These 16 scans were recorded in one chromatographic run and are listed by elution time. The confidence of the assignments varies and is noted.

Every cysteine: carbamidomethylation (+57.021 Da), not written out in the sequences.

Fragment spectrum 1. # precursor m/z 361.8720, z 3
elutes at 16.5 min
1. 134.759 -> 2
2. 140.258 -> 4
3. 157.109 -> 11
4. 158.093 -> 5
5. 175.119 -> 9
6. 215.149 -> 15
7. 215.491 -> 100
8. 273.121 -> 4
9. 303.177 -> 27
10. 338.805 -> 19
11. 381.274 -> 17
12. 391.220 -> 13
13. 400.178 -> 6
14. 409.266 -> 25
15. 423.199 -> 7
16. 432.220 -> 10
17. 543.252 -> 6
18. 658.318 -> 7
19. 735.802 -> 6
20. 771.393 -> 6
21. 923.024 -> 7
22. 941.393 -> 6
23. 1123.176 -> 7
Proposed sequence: RRLQ[+0.9840]PEQR, probable
Error: -0.3 ppm; Bond coverage: 5 of 7
Ions assigned:
* 175.119 = y1
* 303.177 = y2
* 432.220 = y3
* 658.318 = y5
* 771.393 = y6
* 157.109 = b2++
* 391.220 = b6++
* 158.093 = y1-NH3
* 409.266 = b3-NH3

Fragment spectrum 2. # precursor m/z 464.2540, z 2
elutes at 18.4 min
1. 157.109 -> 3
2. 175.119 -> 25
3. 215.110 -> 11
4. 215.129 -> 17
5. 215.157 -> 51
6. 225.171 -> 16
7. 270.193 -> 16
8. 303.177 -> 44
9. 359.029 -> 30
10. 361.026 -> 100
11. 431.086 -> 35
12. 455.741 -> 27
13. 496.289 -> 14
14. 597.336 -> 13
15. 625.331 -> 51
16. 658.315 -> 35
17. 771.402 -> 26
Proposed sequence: RLPEEQR, probable
Error: +0.1 ppm; Bond coverage: 5 of 6
Ions assigned:
* 175.119 = y1
* 303.177 = y2
* 658.315 = y5
* 771.402 = y6
* 270.193 = b2
* 496.289 = b4
* 625.331 = b5
* 157.109 = y1-H2O
* 597.336 = a5
* 455.741 = p-NH3++

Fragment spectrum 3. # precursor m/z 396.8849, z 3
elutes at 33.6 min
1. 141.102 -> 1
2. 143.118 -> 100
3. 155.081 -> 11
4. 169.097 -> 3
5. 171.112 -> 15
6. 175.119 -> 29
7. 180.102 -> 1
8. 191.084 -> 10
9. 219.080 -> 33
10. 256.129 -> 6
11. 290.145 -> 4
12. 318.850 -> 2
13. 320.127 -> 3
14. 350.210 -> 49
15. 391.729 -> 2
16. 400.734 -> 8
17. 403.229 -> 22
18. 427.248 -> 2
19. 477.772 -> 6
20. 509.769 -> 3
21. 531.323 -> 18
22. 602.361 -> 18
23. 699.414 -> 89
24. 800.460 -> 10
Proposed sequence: GLM[+15.9949]ATPAKLN[+0.9840]R, secure
Error: -0.3 ppm; Bond coverage: 8 of 10
Ions assigned:
* 175.119 = y1
* 290.145 = y2
* 403.229 = y3
* 531.323 = y4
* 602.361 = y5
* 699.414 = y6
* 350.210 = y6++
* 800.460 = y7
* 400.734 = y7++
* 509.769 = y9++
* 171.112 = b2
* 391.729 = y7-H2O++
* 427.248 = y8-H2O++
* 477.772 = y9-CH4SO++
* 143.118 = a2
* 141.102 = internal PA-CO
* 169.097 = internal PA
* 191.084 = internal M[+15.9949]A-CO
* 219.080 = internal M[+15.9949]A
* 320.127 = internal M[+15.9949]AT

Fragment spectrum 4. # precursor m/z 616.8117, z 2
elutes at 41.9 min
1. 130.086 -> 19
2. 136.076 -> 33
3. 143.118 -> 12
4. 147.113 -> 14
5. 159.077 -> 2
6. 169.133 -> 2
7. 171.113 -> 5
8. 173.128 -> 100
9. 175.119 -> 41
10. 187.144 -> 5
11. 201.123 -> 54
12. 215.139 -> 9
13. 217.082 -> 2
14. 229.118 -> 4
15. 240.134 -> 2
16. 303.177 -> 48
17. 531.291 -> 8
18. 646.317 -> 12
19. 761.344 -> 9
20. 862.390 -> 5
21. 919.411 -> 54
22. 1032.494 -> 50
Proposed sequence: TVLGTN[+0.9840]DIDQR, secure
Error: +3.6 ppm; Bond coverage: 8 of 10
Ions assigned:
* 175.119 = y1
* 303.177 = y2
* 531.291 = y4
* 646.317 = y5
* 761.344 = y6
* 862.390 = y7
* 919.411 = y8
* 1032.494 = y9
* 201.123 = b2
* 173.128 = a2
* 143.118 = internal LG-CO
* 159.077 = internal GT
* 171.113 = internal LG
* 217.082 = internal TN[+0.9840]
* 229.118 = internal DI

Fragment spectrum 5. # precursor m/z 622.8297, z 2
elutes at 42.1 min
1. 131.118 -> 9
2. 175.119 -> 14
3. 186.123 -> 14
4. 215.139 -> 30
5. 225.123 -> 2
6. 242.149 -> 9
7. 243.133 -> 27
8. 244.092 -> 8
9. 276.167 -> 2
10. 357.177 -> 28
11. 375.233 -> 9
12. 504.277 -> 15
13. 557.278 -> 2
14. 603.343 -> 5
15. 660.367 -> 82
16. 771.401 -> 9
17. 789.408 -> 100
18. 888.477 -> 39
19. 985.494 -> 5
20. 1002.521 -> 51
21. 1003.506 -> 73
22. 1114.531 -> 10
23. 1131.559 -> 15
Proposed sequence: IQN[+0.9840]VEGVEVTR, uncertain; alternatively IQ[+0.9840]NVEGVEVTR, uncertain
The doubt is over which residue is modified.
Ions assigned, taking the likeliest candidate:
* 175.119 = y1
* 276.167 = y2
* 375.233 = y3
* 504.277 = y4
* 603.343 = y5
* 660.367 = y6
* 789.408 = y7
* 888.477 = y8
* 1003.506 = y9
* 1131.559 = y10
* 242.149 = b2
* 357.177 = b3
* 771.401 = y7-H2O
* 985.494 = y9-H2O
* 1114.531 = y10-NH3
* 557.278 = y10-H2O++
* 225.123 = b2-NH3
* 244.092 = internal QN[+0.9840]

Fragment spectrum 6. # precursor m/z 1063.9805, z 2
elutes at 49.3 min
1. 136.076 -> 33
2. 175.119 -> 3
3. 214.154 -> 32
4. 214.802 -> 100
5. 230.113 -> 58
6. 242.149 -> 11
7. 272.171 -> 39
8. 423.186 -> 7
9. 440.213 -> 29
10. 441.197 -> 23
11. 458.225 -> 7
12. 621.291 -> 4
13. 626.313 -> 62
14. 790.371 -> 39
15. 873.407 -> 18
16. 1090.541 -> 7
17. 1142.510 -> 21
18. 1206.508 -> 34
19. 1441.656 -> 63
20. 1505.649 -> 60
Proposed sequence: QITDYPTTGPDM[+15.9949]PEYEPR isolated at M+1, probable; alternatively QITDYPTTGP[+15.9949]DMPEYEPR isolated at M+1, outside chance
The doubt is over which residue is modified.
Bond coverage: 7 of 17
Ions assigned, taking the likeliest candidate:
* 175.119 = y1
* 272.171 = y2
* 790.371 = y6
* 1206.508 = y10
* 1505.649 = y13
* 242.149 = b2
* 458.225 = b4
* 621.291 = b5
* 873.407 = y7-CH4SO
* 1142.510 = y10-CH4SO
* 1441.656 = y13-CH4SO
* 440.213 = b4-H2O
* 441.197 = b4-NH3
* 214.154 = a2
* 136.076 = immonium Y

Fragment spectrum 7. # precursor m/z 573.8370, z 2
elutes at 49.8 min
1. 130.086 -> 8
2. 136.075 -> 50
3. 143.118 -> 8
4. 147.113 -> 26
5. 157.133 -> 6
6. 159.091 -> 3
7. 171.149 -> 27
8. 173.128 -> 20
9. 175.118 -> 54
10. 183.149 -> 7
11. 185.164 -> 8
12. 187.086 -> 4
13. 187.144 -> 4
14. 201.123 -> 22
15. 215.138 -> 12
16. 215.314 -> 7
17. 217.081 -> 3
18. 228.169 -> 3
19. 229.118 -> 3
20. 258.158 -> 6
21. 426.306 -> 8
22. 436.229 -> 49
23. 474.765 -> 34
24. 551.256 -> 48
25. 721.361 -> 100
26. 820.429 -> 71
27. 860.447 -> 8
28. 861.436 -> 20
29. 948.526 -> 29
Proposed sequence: VVKVGIN[+0.9840]GFGR, secure
Error: +3.3 ppm; Bond coverage: 6 of 10
Ions assigned:
* 175.118 = y1
* 436.229 = y4
* 551.256 = y5
* 721.361 = y7
* 820.429 = y8
* 948.526 = y9
* 474.765 = y9++
* 426.306 = b4
* 171.149 = a2
* 201.123 = internal IN[+0.9840]-CO
* 228.169 = internal VK
* 229.118 = internal IN[+0.9840]

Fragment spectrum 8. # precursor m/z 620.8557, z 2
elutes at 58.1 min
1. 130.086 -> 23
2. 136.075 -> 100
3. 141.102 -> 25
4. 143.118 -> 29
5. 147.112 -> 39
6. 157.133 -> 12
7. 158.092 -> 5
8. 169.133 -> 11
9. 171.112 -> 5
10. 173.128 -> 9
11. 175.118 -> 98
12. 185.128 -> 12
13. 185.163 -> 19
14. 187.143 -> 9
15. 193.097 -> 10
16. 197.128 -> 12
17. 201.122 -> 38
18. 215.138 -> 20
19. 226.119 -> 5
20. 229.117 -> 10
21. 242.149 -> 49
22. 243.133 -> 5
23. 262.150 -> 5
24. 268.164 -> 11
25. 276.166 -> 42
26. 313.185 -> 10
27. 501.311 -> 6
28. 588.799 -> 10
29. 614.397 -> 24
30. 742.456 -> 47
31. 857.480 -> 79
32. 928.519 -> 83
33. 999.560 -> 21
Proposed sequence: AGLAAN[+0.9840]QIGVGLR, secure
Error: +2.7 ppm; Bond coverage: 7 of 12
Ions assigned:
* 175.118 = y1
* 501.311 = y5
* 614.397 = y6
* 742.456 = y7
* 857.480 = y8
* 928.519 = y9
* 999.560 = y10
* 242.149 = b3
* 313.185 = b4
* 158.092 = y1-NH3
* 143.118 = internal GL-CO
* 157.133 = internal LA-CO
* 171.112 = internal GL
* 185.128 = internal LA

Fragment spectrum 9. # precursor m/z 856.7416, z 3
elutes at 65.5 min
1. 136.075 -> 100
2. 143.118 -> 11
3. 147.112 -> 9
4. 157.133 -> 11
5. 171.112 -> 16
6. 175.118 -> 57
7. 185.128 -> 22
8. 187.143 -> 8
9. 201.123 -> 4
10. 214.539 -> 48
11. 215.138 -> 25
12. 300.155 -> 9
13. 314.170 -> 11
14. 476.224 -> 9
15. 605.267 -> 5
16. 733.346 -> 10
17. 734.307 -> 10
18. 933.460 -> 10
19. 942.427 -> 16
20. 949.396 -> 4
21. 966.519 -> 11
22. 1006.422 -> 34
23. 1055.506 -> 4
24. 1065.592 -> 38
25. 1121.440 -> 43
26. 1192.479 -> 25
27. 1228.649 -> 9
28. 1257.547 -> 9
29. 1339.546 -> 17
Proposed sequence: IAELAKPENVYFADGSQEEWDR isolated at M+1, secure
Bond coverage: 13 of 21
Ions assigned:
* 175.118 = y1
* 476.224 = y3
* 605.267 = y4
* 734.307 = y5
* 949.396 = y7
* 1006.422 = y8
* 1121.440 = y9
* 1192.479 = y10
* 1339.546 = y11
* 185.128 = b2
* 314.170 = b3
* 966.519 = b9
* 1065.592 = b10
* 1228.649 = b11
* 157.133 = a2
* 136.075 = immonium Y

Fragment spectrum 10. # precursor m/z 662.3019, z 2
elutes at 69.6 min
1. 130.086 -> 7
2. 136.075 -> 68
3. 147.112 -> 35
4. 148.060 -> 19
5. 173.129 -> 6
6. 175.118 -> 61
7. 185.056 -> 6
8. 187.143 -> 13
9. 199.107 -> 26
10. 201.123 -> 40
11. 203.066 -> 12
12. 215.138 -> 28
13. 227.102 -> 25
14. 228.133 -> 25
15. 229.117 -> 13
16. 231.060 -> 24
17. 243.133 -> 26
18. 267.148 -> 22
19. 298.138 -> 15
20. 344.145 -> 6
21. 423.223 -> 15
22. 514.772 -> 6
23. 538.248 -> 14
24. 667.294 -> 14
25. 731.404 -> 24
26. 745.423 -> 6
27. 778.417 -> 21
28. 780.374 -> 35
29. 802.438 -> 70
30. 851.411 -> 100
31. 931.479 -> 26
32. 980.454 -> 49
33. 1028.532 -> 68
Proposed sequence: N[+0.9840]N[+0.9840]LEALEDFEK, secure
Error: +1.1 ppm; Bond coverage: 8 of 10
Ions assigned:
* 147.112 = y1
* 423.223 = y3
* 538.248 = y4
* 667.294 = y5
* 780.374 = y6
* 851.411 = y7
* 980.454 = y8
* 231.060 = b2
* 344.145 = b3
* 130.086 = y1-NH3
* 203.066 = a2

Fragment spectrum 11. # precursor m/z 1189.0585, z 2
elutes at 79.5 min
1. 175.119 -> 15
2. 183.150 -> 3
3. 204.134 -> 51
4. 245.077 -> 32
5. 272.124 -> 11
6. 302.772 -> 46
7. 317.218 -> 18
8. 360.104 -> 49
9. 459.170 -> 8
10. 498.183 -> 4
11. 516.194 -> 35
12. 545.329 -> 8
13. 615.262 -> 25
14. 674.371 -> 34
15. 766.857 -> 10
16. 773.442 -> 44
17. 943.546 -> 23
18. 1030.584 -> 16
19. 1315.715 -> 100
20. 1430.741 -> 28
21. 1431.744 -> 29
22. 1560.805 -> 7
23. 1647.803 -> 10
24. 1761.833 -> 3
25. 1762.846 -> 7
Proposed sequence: GVDEDVDSEDPTSSGIVEDLIGK isolated at M+1, secure
Bond coverage: 12 of 22
Ions assigned:
* 204.134 = y2
* 317.218 = y3
* 545.329 = y5
* 674.371 = y6
* 773.442 = y7
* 943.546 = y9
* 1030.584 = y10
* 1315.715 = y13
* 1430.741 = y14
* 1761.833 = y17
* 272.124 = b3
* 516.194 = b5
* 615.262 = b6
* 498.183 = b5-H2O
* 245.077 = internal DE
* 360.104 = internal DED
* 459.170 = internal VDED
* 1431.744 = y14 M+1
* 1762.846 = y17 M+1

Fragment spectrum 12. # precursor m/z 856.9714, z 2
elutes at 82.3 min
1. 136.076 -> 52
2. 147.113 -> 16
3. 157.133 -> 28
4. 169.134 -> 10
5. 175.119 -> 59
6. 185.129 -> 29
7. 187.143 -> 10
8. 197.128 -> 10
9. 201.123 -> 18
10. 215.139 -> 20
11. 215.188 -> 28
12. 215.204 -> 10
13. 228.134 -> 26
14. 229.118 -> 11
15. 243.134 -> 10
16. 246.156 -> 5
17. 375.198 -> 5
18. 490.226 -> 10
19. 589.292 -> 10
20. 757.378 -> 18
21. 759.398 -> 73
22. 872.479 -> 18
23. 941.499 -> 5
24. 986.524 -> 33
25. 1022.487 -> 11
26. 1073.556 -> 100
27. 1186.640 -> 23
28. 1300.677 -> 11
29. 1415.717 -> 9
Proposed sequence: ALLNNLSNLGLVDEAR isolated at M+1, probable; alternatively ALLN[+0.9840]NLSNLGLVDEAR, outside chance
The 1 Da shift has two readings: isotope or deamidation.
Bond coverage: 12 of 15
Ions assigned, taking the likeliest candidate:
* 175.119 = y1
* 246.156 = y2
* 375.198 = y3
* 490.226 = y4
* 589.292 = y5
* 759.398 = y7
* 872.479 = y8
* 986.524 = y9
* 1073.556 = y10
* 1186.640 = y11
* 1300.677 = y12
* 185.129 = b2
* 157.133 = a2
* 201.123 = internal LS
* 228.134 = internal LN

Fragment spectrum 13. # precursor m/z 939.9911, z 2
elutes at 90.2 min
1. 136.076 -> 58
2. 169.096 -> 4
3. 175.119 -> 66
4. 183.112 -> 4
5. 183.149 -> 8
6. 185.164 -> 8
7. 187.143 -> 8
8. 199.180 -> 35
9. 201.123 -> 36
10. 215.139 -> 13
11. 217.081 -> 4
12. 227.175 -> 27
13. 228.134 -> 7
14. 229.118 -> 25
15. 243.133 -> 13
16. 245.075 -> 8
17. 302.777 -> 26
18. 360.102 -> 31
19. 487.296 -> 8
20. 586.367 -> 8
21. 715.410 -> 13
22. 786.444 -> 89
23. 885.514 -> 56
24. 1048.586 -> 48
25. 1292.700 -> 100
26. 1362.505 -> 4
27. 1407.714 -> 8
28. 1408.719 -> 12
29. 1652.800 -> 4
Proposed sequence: ILN[+0.9840]EDPFYVAEVIQAR isolated at M+1, favoured; alternatively ILNEDPFYVAEVIQAR isolated at M+2, outside chance
The 1 Da shift has two readings: isotope or deamidation.
Ions assigned, taking the likeliest candidate:
* 175.119 = y1
* 487.296 = y4
* 586.367 = y5
* 715.410 = y6
* 786.444 = y7
* 885.514 = y8
* 1048.586 = y9
* 1292.700 = y11
* 1407.714 = y12
* 227.175 = b2
* 199.180 = a2
* 201.123 = internal LN[+0.9840]-CO
* 217.081 = internal N[+0.9840]E-CO
* 229.118 = internal LN[+0.9840]
* 245.075 = internal N[+0.9840]E
* 360.102 = internal N[+0.9840]ED
* 136.076 = immonium Y
* 1408.719 = y12 M+1

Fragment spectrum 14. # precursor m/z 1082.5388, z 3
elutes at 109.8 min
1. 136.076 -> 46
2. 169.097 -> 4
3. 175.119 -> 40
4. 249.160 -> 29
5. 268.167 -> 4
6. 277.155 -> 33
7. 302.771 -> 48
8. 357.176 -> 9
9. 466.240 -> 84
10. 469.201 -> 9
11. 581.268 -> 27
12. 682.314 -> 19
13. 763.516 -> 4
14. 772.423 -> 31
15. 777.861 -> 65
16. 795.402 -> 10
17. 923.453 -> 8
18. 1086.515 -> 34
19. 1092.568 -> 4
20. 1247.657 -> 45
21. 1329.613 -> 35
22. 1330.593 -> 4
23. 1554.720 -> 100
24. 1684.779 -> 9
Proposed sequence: YLLDPAVFTALENIEPGAGGEYQLTDGYAR isolated at M+2, probable
Bond coverage: 11 of 29
Ions assigned:
* 175.119 = y1
* 466.240 = y4
* 581.268 = y5
* 682.314 = y6
* 795.402 = y7
* 923.453 = y8
* 1086.515 = y9
* 1329.613 = y12
* 1554.720 = y15
* 777.861 = y15++
* 277.155 = b2
* 772.423 = b7
* 249.160 = a2
* 169.097 = internal PA
* 268.167 = internal PAV
* 357.176 = internal LEN
* 469.201 = internal PGAGGE
* 136.076 = immonium Y

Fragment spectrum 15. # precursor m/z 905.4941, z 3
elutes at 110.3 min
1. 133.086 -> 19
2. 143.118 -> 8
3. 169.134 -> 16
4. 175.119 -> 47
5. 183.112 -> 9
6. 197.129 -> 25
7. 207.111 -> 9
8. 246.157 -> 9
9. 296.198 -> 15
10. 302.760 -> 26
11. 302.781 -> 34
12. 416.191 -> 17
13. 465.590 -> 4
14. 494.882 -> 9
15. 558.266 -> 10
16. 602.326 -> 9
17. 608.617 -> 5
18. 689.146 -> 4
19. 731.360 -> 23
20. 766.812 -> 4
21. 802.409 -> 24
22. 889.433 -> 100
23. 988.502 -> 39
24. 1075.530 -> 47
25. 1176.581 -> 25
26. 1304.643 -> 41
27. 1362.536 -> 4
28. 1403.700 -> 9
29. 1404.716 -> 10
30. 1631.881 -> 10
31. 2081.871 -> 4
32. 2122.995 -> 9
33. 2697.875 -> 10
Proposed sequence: SFAGAAAAALALPVVVGATSVSAEGAEVAR isolated at M+1, probable
Bond coverage: 11 of 29
Ions assigned:
* 175.119 = y1
* 246.157 = y2
* 602.326 = y6
* 731.360 = y7
* 802.409 = y8
* 889.433 = y9
* 988.502 = y10
* 1075.530 = y11
* 1176.581 = y12
* 1304.643 = y14
* 1403.700 = y15
* 416.191 = b5-H2O
* 558.266 = b7-H2O
* 207.111 = a2
* 169.134 = internal PV-CO
* 197.129 = internal PV
* 296.198 = internal PVV

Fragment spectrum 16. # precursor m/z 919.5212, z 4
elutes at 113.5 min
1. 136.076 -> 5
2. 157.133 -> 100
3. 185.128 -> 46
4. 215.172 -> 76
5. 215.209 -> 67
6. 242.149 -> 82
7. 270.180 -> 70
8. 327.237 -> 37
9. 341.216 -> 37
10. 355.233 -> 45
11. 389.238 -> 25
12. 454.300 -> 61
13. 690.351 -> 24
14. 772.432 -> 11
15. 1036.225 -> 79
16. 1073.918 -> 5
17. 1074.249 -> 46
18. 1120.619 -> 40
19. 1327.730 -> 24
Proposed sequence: AIGLVIPELN[+0.9840]GKLDGSAQRVPTPTGSVTELVAVLEK isolated at M+2, outside chance; alternatively AIGLVIPELNGKLDGSAQRVPTPTGSVTELVAVLEK isolated at M+3, outside chance; alternatively AIGLVIPELNGKLDGSAQ[+0.9840]RVPTPTGSVTELVAVLEK isolated at M+2, outside chance
The 1 Da shift has two readings: isotope or deamidation.
Ions assigned, taking the likeliest candidate:
* 389.238 = y3
* 772.432 = y15++
* 1036.225 = y30+++
* 1073.918 = y31+++
* 185.128 = b2
* 242.149 = b3
* 355.233 = b4
* 454.300 = b5
* 157.133 = a2
* 327.237 = a4
* 270.180 = internal GLV
* 1074.249 = y31+++ M+1

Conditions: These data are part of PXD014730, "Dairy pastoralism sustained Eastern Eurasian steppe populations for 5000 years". Experimental condition: organism: Homo sapiens (ancient); material: dental calculus; extract: demineralized, SP3 protein extraction. The proteins had been digested by trypsin. Mass spectrometer used: Q Exactive.